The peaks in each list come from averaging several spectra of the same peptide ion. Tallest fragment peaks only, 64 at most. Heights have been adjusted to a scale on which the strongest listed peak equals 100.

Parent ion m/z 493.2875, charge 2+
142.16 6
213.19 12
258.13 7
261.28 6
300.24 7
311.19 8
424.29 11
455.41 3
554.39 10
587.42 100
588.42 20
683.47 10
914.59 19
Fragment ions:
587.42: y5
914.59: y8 +DVL
455.41: y4-H2O
683.47: y6-NH3
258.13: a3
588.42: y5 iso1
Match: ADVLNNVLK [90%]
PTMs: none
Molecular formula: C43H76N12O14
Share of listed intensity explained: 73%
Bonds covered: 2 of 8
Residues whose order the peaks leave open: D2-L4, N5-K9

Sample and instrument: Organism of origin: Zea mays. Precursors were fragmented using HCD. Low-resolution MS/MS; allow 0.5 m/z on fragment masses.